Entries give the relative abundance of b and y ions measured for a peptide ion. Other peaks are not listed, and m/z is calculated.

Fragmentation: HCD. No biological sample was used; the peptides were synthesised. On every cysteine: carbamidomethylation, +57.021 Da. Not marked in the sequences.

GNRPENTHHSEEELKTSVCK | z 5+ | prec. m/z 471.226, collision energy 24
(147.113 0.27) [y1] (164.590 0.26) [b3 2+] (172.072 0.17) [b2] (277.638 0.09) [b5 2+]
(297.649 0.20) [y5 2+] (307.143 0.25) [y2] (328.173 0.50) [b3] (334.659 0.08) [b6 2+]
(361.697 0.09) [y6 2+] (406.212 0.23) [y3] (408.204 0.08) [y10 3+] (418.239 0.71) [y7 2+]
(420.522 0.17) [b11 3+] (437.215 0.25) [y11 3+] (453.712 0.08) [b8 2+] (463.536 0.22) [b12 3+]
(482.760 0.18) [y8 2+] (482.901 0.22) [y12 3+] (493.244 0.67) [y4] (506.550 0.48) [b13 3+]
(522.242 0.26) [b9 2+] (528.588 0.75) [y13 3+] (547.282 0.55) [y9 2+] (554.268 0.30) [b5]
(562.270 0.87) [y14 3+] (565.758 0.28) [b10 2+] (594.292 0.90) [y5] (600.284 1.00) [y15 3+]
(611.803 0.31) [y10 2+] (643.299 0.31) [y16 3+] (655.319 0.28) [y11 2+] (668.311 0.14) [b6]
(675.650 0.23) [y17 3+] (694.801 0.15) [b12 2+] (723.848 0.32) [y12 2+] (759.322 0.38) [b13 2+]
(815.864 0.23) [b14 2+]

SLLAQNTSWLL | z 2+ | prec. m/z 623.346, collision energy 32
(132.102 0.75) [y1] (201.123 0.86) [b2] (245.186 1.00) [y2] (314.207 0.48) [b3]
(385.245 0.19) [b4] (431.265 0.13) [y3] (513.303 0.17) [b5] (815.426 0.13) [b8]

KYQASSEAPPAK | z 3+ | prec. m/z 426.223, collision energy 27
(147.113 0.05) [y1] (206.631 0.25) [y4 2+] (210.616 0.01) [b3 2+] (218.150 0.04) [y2]
(242.150 0.04) [y5 2+] (246.134 0.01) [b4 2+] (289.650 0.02) [b5 2+] (292.166 0.02) [b2]
(315.203 0.29) [y3] (350.187 0.02) [y7 2+] (397.688 0.01) [b7 2+] (412.255 1.00) [y4]
(420.224 0.14) [b3] (429.222 0.01) [y9 2+] (433.206 0.01) [b8 2+] (481.733 0.01) [b9 2+]
(483.293 0.40) [y5] (491.261 0.19) [b4] (530.259 0.01) [b10 2+] (578.293 0.10) [b5]
(612.335 0.11) [y6] (665.325 0.10) [b6] (699.367 0.16) [y7] (786.399 0.02) [y8]
(794.368 0.23) [b7] (865.405 0.04) [b8]

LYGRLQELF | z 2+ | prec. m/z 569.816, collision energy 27
(166.086 0.53) [y1] (277.155 0.13) [b2] (279.170 0.22) [y2] (334.176 0.01) [b3]
(366.214 0.04) [b6 2+] (408.213 0.04) [y3] (430.735 0.49) [b7 2+] (487.277 0.17) [b8 2+]
(490.277 0.06) [b4] (513.274 0.02) [y8 2+] (536.271 0.01) [y4] (603.361 0.04) [b5]
(649.356 0.01) [y5] (731.420 0.20) [b6] (805.457 0.01) [y6] (860.462 1.00) [b7]
(862.478 0.54) [y7] (973.547 0.42) [b8] (1025.542 0.19) [y8]

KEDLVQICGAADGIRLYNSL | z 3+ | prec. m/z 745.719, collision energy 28
(132.102 0.45) [y1] (219.134 0.39) [y2] (333.177 0.10) [y3] (357.195 0.12) [b6 2+]
(486.256 0.25) [b4] (522.263 0.12) [b9 2+] (557.782 0.13) [b10 2+] (585.324 0.31) [b5]
(705.346 1.00) [y13 2+] (713.383 0.58) [b6] (765.425 0.22) [y6] (813.917 0.33) [b15 2+]
(826.467 0.30) [b7] (870.459 0.24) [b16 2+] (935.531 0.32) [y8] (951.991 0.48) [b17 2+]
(986.498 0.19) [b8] (1009.012 0.95) [b18 2+] (1043.519 0.40) [b9] (1050.558 0.48) [y9]
(1052.528 0.42) [b19 2+] (1121.595 0.29) [y10] (1249.654 0.25) [y12]

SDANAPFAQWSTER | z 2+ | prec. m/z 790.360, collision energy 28
(175.119 0.04) [y1] (203.066 0.06) [b2] (274.103 0.06) [b3] (304.162 0.01) [y2]
(388.146 0.09) [b4] (405.209 0.02) [y3] (459.183 0.20) [b5] (492.241 0.07) [y4]
(561.272 0.19) [y9 2+] (596.791 0.04) [y10 2+] (678.321 0.11) [y5] (703.305 0.01) [b7]
(774.342 0.01) [b8] (806.379 0.09) [y6] (877.416 0.11) [y7] (902.400 0.03) [b9]
(1024.485 0.08) [y8] (1121.537 1.00) [y9] (1192.575 0.11) [y10] (1306.617 0.03) [y11]
(1377.655 0.01) [y12]

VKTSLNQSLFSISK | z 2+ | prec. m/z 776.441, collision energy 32
(147.113 0.25) [y1] (228.171 0.69) [b2] (234.145 0.85) [y2] (329.218 0.26) [b3]
(347.229 0.18) [y3] (416.250 0.06) [b4] (429.738 0.01) [b8 2+] (434.261 0.45) [y4]
(529.334 0.09) [b5] (559.814 0.02) [b10 2+] (581.329 0.44) [y5] (603.330 0.02) [b11 2+]
(643.377 0.07) [b6] (694.413 0.20) [y6] (703.388 0.04) [b13 2+] (726.906 0.46) [y13 2+]
(771.436 0.06) [b7] (781.445 0.41) [y7] (858.468 0.05) [b8] (909.504 0.22) [y8]
(971.552 0.09) [b9] (1023.547 0.56) [y9] (1118.620 0.11) [b10] (1136.631 0.21) [y10]
(1205.652 0.14) [b11] (1223.663 0.48) [y11] (1318.737 0.05) [b12] (1324.711 1.00) [y12]
(1452.806 0.02) [y13]

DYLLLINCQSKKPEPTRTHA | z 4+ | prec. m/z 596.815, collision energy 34
(279.098 1.00) [b2] (341.685 0.04) [y6 2+] (392.182 0.46) [b3] (454.733 0.24) [y8 2+]
(505.266 0.13) [b4] (513.928 0.06) [y13 3+] (518.780 0.10) [y9 2+] (551.942 0.28) [y14 3+]
(589.637 0.43) [y15 3+] (626.344 0.07) [y11 2+] (627.332 0.51) [y16 3+] (665.026 0.37) [y17 3+]
(682.363 0.45) [y6] (690.373 0.09) [y12 2+] (702.721 0.11) [y18 3+] (770.388 0.31) [y13 2+]
(811.406 0.06) [y7] (827.410 0.84) [y14 2+] (883.952 0.62) [y15 2+] (908.458 0.49) [y8]
(940.494 0.27) [y16 2+] (1036.553 0.09) [y9]

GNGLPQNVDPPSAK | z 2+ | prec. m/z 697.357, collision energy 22
(172.072 0.03) [b2] (229.093 0.15) [b3] (342.177 0.31) [b4] (499.287 0.55) [y5]
(526.772 1.00) [y10 2+] (567.289 0.03) [b6] (583.314 0.03) [y11 2+] (611.825 0.04) [y12 2+]
(614.314 0.10) [y6] (713.383 0.03) [y7] (780.400 0.04) [b8] (827.426 0.08) [y8]
(895.427 0.21) [b9] (1052.537 0.98) [y10]

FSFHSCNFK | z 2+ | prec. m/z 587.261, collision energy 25
(147.113 0.30) [y1] (235.108 0.22) [b2] (294.181 0.09) [y2] (396.677 0.82) [y6 2+]
(470.211 1.00) [y7 2+] (513.727 0.99) [y8 2+] (519.235 0.29) [b4] (568.255 0.08) [y4]
(655.287 0.97) [y5] (792.346 0.91) [y6] (880.341 0.20) [b7] (939.414 0.39) [y7]
(1027.409 0.24) [b8]

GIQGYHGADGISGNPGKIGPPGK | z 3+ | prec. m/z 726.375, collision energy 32
(147.113 0.09) [y1] (171.113 0.13) [b2] (204.134 0.09) [y2] (299.171 0.07) [b3]
(301.187 0.26) [y3] (356.193 0.06) [b4] (398.240 0.43) [y4] (425.761 0.76) [y9 2+]
(455.261 0.59) [y5] (478.715 0.05) [b10 2+] (482.782 0.07) [y10 2+] (511.293 0.08) [y11 2+]
(554.809 0.16) [y12 2+] (568.345 0.36) [y6] (656.315 0.16) [b6] (696.440 0.07) [y7]
(753.462 0.24) [y8] (761.405 0.09) [y17 2+] (784.374 0.05) [b8] (829.934 0.21) [y18 2+]
(850.515 1.00) [y9] (861.932 0.06) [b18 2+] (890.442 0.04) [b19 2+] (899.401 0.21) [b9]
(911.466 0.04) [y19 2+] (939.977 0.17) [y20 2+] (956.422 0.49) [b10] (964.557 0.09) [y10]
(1021.579 0.08) [y11] (1069.506 0.31) [b11] (1108.611 0.21) [y12] (1156.538 0.07) [b12]
(1213.560 0.15) [b13] (1327.603 0.28) [b14]